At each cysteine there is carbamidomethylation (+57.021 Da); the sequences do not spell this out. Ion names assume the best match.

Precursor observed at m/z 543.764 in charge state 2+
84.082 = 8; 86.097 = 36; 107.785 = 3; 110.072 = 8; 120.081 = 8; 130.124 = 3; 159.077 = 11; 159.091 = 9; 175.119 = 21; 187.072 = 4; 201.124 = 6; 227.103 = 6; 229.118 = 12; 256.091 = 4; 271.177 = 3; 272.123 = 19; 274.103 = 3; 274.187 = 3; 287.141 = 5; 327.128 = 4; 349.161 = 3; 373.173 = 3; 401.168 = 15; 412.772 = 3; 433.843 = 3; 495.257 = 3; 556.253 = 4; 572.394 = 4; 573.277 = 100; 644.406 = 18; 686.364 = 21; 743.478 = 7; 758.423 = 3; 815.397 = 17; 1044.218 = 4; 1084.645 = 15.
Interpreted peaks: 175.119: y1 +R, 573.277: y4 +PWD, 287.141: y4 2+, 686.364: y5 +I, 815.397: y6 +E, 272.123: b3 +GDV, 401.168: b4 +E, 556.253: y4-NH3, 373.173: a4, 201.124: internal VE-CO, 229.118: internal VE, 86.097: L/I immonium, 159.091: W immonium
Matches:
1. GDVEIPWDR	very strong
Formula: C48H71N13O16 | Theoretical neutral mass: 1085.5142 Da | Explained intensity: 67% | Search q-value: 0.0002 | Protein's organism: Pseudomonas aeruginosa | Residues the ladder does not order: G1-V3, P6-D8

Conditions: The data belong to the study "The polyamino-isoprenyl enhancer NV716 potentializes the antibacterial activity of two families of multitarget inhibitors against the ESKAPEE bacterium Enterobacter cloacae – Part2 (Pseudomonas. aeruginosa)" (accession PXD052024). Sample origin: Pseudomonas aeruginosa BWHPSA046. Recorded for this sample: strain: PAO1; material: total cell lysate; extract: streptavidin enrichment of desthiobiotin-clicked proteins. Digestion protease: trypsin. Mass spectrometer used: Q Exactive Plus. The software merged each recognised isotope cluster into one peak at charge 1.